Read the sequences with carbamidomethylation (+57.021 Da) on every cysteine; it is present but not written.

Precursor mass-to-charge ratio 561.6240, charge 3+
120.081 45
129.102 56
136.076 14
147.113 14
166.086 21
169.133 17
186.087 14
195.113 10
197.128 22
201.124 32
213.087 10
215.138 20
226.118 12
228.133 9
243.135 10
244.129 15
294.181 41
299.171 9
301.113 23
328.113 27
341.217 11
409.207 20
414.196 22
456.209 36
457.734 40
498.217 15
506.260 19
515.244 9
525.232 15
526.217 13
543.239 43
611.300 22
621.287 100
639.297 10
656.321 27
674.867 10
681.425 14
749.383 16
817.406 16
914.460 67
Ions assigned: 166.086 y1 | 294.181 y2 | 409.207 y3 | 621.287 y5 | 817.406 y7 | 914.460 y8 | 457.734 y8++ | 243.135 b2 | 543.239 b5 | 656.321 b6 | 525.232 b5-H2O | 526.217 b5-NH3 | 639.297 b6-NH3 | 215.138 a2 | 515.244 a5 | 169.133 int(PV-CO) | 186.087 int(AN) | 195.113 int(PP) | 197.128 int(PV) | 213.087 int(PD) | 228.133 int(NL) | 244.129 int(DK) | 299.171 int(ANL) | 301.113 int(DAN) | 328.113 int(PDD) | 341.217 int(NLI) | 414.196 int(DANL) | 456.209 int(PDDK) | 506.260 int(PPVPD) | 120.081 imm F
Interpretation: IEDANLIPPVPDDKF, confident, 99%
Modifications: none
Molecular formula: C77H119N17O25
Monoisotopic mass: 1681.8563 Da
Protein match: Thrombospondin-1 (THBS1, P07996)
Organism: Homo sapiens
Order taken from the database: I1-E2, D3-N5, P9-V10, P11-D12

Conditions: The biological material was derived from Homo sapiens. Sample conditions: clinical group: rheumatoid arthritis; material: CD56+ NK cells; treatment: tocilizumab; time: 4 months; method: LC-MS/MS Q Exactive. Frag. method: HCD.